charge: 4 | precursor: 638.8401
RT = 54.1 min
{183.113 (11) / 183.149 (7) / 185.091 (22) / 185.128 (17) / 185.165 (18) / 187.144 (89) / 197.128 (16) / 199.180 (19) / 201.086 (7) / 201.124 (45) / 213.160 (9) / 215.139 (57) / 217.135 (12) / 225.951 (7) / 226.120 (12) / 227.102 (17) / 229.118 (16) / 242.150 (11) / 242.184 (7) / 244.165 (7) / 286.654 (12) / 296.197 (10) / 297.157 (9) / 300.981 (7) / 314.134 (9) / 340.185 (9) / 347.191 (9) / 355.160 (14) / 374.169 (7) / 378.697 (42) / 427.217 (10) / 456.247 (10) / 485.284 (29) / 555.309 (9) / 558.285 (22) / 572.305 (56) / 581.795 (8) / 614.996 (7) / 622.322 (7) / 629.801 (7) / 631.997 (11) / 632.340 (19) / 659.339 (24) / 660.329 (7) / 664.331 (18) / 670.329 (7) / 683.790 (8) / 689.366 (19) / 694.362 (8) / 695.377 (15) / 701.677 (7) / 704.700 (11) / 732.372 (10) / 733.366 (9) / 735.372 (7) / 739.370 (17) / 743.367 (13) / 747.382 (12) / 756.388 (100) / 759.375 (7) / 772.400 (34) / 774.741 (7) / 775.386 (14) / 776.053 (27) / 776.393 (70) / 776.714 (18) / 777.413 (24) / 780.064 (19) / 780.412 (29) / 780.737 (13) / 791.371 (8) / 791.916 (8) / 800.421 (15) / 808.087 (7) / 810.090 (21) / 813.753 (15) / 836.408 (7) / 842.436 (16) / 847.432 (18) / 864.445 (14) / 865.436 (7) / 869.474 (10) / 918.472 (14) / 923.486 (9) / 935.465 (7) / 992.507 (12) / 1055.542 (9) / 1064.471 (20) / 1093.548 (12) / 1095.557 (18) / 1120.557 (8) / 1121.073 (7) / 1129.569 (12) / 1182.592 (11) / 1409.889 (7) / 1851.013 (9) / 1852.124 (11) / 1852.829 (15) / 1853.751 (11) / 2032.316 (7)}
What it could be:
#1 ITVEDSDKQLLKSPELPSPQAEK [very high, 99%]
PTMs: none | Elemental formula: C111H186N28O40 | Mass error: -2.7 ppm | Explained intensity: 37% | Bonds covered: 12 of 22 | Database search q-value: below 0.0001 | Neutral mass: 2551.331 Da
Interpreted peaks:
m/z 756.388: y7
m/z 187.144: a2
m/z 215.139: b2
m/z 572.305: y5
m/z 378.697: y7++
m/z 659.339: y6
m/z 558.285: b5
m/z 780.064: y21+++
m/z 1095.557: y10
m/z 739.370: y7-NH3
m/z 842.436: b15++
m/z 197.128: b2-H2O
m/z 813.753: y22+++
m/z 286.654: y5++
m/z 1129.569: b10
m/z 1182.592: y11
m/z 296.197: b3-H2O
m/z 869.474: y8
m/z 427.217: int. SPEL
m/z 347.191: y3
m/z 314.134: int. SPE
m/z 340.185: int. PEL
m/z 297.157: int. PQA
m/z 1055.542: y19++

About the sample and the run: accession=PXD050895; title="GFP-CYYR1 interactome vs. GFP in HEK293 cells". Sample from Homo sapiens. Experimental condition: strain: HEK293; material: cell lysate; extract: GFP-Trap affinity pull-down. For digestion, trypsin was used. The measurements used Q Exactive HF-X as the mass spectrometer and HCD for fragmentation.